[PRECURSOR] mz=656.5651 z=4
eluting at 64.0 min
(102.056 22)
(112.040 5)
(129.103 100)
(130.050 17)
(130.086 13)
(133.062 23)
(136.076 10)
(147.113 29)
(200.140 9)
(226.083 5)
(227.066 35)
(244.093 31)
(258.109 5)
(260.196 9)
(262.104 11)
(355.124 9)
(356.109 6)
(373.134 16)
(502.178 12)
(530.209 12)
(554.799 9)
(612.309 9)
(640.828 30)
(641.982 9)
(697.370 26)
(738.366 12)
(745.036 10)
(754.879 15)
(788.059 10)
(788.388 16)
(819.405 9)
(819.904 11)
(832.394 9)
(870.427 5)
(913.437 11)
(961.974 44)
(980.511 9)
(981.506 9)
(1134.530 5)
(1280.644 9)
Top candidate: (ac)-SDQEAKPSTEDLGDKK(gg)EGEYIK
ID confidence: likely
Other possibilities: (ac)-SDQEAKPSTEDLGDK(gg)KEGEYIK - unlikely
Taxon: Homo sapiens
Fragment matches, taking the likeliest candidate: {"147.113": "y1", "260.196": "y2", "738.366": "y6", "980.511": "y7", "554.799": "y8++", "612.309": "y9++", "1280.644": "y10", "640.828": "y10++", "697.370": "y11++", "754.879": "y12++", "819.405": "y13++", "913.437": "y15++", "961.974": "y16++", "130.050": "b1", "373.134": "b3", "502.178": "b4", "129.103": "y1-H2O", "130.086": "y1-NH3", "227.066": "b2-H2O", "355.124": "b3-H2O", "356.109": "b3-NH3", "102.056": "a1", "200.140": "internal AK", "244.093": "internal DQ", "258.109": "internal QE", "530.209": "internal PSTED", "136.076": "Imm-Y", "819.904": "y13++ M+1", "981.506": "y7 M+1"}

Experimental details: Source species: Homo sapiens. The study asks which proteins become ubiquitylated when human colon carcinoma cells are exposed to hyperosmotic stress. HCT116 cells were treated with 0.2 M sucrose for 0, 15 or 30 min in two biological replicate experiments, and di-Gly (ubiquitin remnant) peptides were profiled label-free. The sample: strain: HCT116; material: cells; health: colon carcinoma; treatment: untreated; dose: 0 M; time: 0 min; extract: di-Gly peptide enrichment of TUBE-captured ubiquitylated proteins. Protease for the digest: trypsin. Which instrument? Q Exactive.